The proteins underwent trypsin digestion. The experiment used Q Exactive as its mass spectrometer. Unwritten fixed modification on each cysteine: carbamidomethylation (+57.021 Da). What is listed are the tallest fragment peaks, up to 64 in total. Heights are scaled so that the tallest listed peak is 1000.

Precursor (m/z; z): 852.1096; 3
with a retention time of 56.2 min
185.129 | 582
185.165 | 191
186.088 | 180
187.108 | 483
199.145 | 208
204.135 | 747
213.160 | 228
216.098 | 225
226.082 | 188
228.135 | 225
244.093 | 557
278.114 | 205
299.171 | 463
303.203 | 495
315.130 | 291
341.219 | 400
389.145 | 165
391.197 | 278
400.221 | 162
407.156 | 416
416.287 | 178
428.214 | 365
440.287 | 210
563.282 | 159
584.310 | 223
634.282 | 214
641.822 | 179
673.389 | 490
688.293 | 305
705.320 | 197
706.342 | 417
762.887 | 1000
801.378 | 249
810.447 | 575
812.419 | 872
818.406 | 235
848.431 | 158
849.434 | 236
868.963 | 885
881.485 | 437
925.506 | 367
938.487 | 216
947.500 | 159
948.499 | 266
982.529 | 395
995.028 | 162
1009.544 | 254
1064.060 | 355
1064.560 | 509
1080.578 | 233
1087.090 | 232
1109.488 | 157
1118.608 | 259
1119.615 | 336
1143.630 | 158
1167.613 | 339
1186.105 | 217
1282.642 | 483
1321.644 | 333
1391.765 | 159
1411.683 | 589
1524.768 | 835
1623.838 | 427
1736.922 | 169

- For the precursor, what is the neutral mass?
  Multiplying (m/z − 1.00728) by 3 gives a neutral mass of 2553.307 Da.

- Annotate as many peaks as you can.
  y2 +GK at 204.135, y3 +V at 303.203, y4 +I at 416.287, y7 +GAE at 673.389, y8 +H at 810.447, y9 +A at 881.485, y10 +Q at 1009.544, y11 +A at 1080.578, y12 +S at 1167.613, y12^2 at 584.310, y13 +D at 1282.642, y13^2 at 641.822, y14 +E at 1411.683, y14^2 at 706.342, y15 +L at 1524.768, y15^2 at 762.887, y16 +V at 1623.838, y16^2 at 812.419, y17 +L at 1736.922, y17^2 at 868.963, y18^2 +L at 925.506, y19^2 +N at 982.529, y20^2 +Y at 1064.060, b2 +IA at 185.129, b3 +N at 299.171, b4 +E at 428.214, b6 +YN at 705.320, b7 +L at 818.406, y2-NH3 at 187.108, b6-NH3 at 688.293, b7-NH3 at 801.378, a4 at 400.221, LV-CO internal at 185.165, AN internal at 186.088, LV internal at 213.160, NE-CO internal at 216.098, NE-H2O internal at 226.082, NL internal at 228.135, NE internal at 244.093, YN internal at 278.114, ANE internal at 315.130, NLL internal at 341.219, NEY-H2O internal at 389.145, YNL internal at 391.197, NEY internal at 407.156, NLLV internal at 440.287, y20^2 iso1 at 1064.560

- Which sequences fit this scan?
  IANEYNLLVLEDSAQAHGAEIVGK (99%)